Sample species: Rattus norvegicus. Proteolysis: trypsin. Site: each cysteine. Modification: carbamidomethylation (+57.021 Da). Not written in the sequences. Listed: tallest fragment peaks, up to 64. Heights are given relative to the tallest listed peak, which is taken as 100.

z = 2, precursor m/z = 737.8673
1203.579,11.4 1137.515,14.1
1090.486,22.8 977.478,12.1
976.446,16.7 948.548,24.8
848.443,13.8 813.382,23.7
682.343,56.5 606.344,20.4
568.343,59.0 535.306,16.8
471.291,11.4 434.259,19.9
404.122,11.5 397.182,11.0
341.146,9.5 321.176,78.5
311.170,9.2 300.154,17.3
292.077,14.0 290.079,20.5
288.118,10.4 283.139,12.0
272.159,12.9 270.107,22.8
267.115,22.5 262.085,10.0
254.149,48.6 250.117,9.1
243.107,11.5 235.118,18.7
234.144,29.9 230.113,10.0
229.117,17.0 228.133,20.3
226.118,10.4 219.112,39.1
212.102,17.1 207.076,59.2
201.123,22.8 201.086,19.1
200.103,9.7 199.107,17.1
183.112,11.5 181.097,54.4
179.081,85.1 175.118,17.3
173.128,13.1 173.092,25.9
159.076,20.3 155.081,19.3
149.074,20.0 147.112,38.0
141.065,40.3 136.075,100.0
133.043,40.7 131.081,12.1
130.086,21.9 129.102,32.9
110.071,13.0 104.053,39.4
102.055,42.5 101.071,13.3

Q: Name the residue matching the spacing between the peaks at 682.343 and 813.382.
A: The gap equals 131.039 and corresponds to methionine (M), which has a residue mass of 131.040.

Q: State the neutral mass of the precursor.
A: First m/z − 1.00728, then × 2: 1473.720 Da.

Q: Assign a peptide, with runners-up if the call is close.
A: ATVLNYMPHCIR, probability 99%

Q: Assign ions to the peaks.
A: 104.053 = imm M; 110.071 = imm H; 133.043 = imm C(cam); 136.075 = imm Y; 155.081 = b2-H2O; 173.092 = b2; 175.118 = y1; 254.149 = b3-H2O; 272.159 = b3; 682.343 = y5; 813.382 = y6; 976.446 = y7; 1090.486 = y8; 1203.579 = y9

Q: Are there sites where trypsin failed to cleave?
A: None were missed.

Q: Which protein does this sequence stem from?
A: Alpha-1-macroglobulin (A1m, Q63041), residues 826 to 837; it is shared, with other genes numbering 1.